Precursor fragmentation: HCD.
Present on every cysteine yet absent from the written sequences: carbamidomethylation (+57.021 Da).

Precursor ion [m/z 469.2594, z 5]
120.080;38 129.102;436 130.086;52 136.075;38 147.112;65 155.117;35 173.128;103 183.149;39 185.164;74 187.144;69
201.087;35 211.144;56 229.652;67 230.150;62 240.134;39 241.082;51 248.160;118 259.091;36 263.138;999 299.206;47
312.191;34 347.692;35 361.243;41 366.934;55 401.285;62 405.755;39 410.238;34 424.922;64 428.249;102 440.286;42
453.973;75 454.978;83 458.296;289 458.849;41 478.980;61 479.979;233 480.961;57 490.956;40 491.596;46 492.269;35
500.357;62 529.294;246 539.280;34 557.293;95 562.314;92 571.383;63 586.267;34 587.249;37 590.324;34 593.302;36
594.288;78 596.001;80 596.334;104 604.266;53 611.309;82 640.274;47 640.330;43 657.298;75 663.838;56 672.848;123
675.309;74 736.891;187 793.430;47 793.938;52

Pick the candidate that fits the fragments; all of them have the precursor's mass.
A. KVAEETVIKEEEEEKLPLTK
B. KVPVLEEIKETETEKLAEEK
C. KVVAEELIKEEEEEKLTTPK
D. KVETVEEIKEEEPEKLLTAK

Candidate A: KVAEETVIKEEEEEKLPLTK.

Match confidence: firm
Peak annotations:
* 129.10 = y1-H2O+
* 130.09 = y1-NH3+
* 147.11 = y1+
* 211.14 = b2-NH3+
* 229.65 = y4++
* 230.15 = y2-H2O+
* 248.16 = y2+
* 299.21 = b3+
* 312.19 = internal PLT
* 361.24 = y3+
* 405.76 = y7-H2O++
* 410.24 = b4-H2O+
* 428.25 = b4+
* 440.29 = y4-H2O+
* 458.30 = y4+
* 491.60 = y12+++
* 529.29 = y13+++
* 539.28 = b5-H2O+
* 557.29 = b5+
* 562.31 = y14+++
* 571.38 = y5+
* 596.00 = y15+++
* 596.33 = y15+++ isotope
* 640.33 = b6-H2O+
* 663.84 = y11-H2O++
* 672.85 = y11++
* 736.89 = y12++
* 793.43 = y13++
* 793.94 = y13++ isotope